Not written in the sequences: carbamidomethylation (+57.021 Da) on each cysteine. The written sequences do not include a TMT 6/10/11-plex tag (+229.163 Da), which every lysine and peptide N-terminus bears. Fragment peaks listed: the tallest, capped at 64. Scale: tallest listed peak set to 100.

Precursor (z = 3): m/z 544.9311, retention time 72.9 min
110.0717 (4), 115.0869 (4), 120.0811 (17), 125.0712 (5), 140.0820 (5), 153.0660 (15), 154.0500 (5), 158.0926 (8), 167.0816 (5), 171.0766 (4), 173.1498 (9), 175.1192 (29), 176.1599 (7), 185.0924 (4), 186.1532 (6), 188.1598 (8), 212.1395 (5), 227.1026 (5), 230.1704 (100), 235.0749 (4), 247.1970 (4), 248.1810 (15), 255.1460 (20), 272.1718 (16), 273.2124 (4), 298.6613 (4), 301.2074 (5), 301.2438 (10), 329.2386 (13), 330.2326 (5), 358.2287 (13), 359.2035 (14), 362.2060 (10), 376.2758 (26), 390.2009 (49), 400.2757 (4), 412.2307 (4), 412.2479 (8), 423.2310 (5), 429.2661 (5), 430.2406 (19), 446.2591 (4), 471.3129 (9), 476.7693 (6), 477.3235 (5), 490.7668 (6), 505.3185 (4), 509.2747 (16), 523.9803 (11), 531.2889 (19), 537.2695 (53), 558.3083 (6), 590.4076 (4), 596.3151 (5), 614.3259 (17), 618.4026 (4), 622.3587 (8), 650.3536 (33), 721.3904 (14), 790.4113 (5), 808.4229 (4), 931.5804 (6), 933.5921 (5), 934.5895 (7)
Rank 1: CFLASM[Oxidation]M[Oxidation]TASPR
ID confidence: very strong
Modified residues: oxidation on M6 and oxidation on M7
Calculated mass: 1631.7673 Da
Explained intensity: 62%
Bonds covered: 10 of 11
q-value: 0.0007
Source protein: Tr-type G domain-containing protein (EMIHUDRAFT_420527, R1DK71)
Protein positions: 730-741
Organism: Emiliania huxleyi
Measured neutral mass: 1631.771 Da
Interpreted peaks:
110.0717 4 ?
115.0869 4 ?
120.0811 17 immonium F
125.0712 5 ?
140.0820 5 ?
153.0660 15 ?
154.0500 5 ?
158.0926 8 y1-NH3
167.0816 5 int(SP-H2O)
171.0766 4 ?
173.1498 9 ?
175.1192 29 y1
176.1599 7 ?
185.0924 4 int(SP)
186.1532 6 ?
188.1598 8 ?
212.1395 5 ?
227.1026 5 ?
230.1704 100 cleaved tag
235.0749 4 int(SM[Oxidation])
247.1970 4 ?
248.1810 15 ?
255.1460 20 y2-NH3
272.1718 16 y2
273.2124 4 ?
298.6613 4 ?
301.2074 5 ?
301.2438 10 ?
329.2386 13 ?
330.2326 5 ?
358.2287 13 ?
359.2035 14 y3
362.2060 10 a1
376.2758 26 ?
390.2009 49 b1
400.2757 4 ?
412.2307 4 y4-H2O
412.2479 8 ?
423.2310 5 ?
429.2661 5 ?
430.2406 19 y4
446.2591 4 ?
471.3129 9 ?
476.7693 6 ?
477.3235 5 ?
490.7668 6 ?
505.3185 4 ?
509.2747 16 a2
523.9803 11 ?
531.2889 19 y5
537.2695 53 b2
558.3083 6 ?
590.4076 4 ?
596.3151 5 ?
614.3259 17 y6-CH4SO
618.4026 4 ?
622.3587 8 a3
650.3536 33 b3
721.3904 14 b4
790.4113 5 b5-H2O
808.4229 4 b5
931.5804 6 ?
933.5921 5 ?
934.5895 7 ?

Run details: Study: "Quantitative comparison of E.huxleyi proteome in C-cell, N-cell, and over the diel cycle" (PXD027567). Sampled organism(s): Emiliania huxleyi. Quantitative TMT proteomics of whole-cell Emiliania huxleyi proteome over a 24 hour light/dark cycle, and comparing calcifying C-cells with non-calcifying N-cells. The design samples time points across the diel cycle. The protein sample was treated with trypsin for digestion. MS/MS on Q Exactive HF, fragmentation by HCD.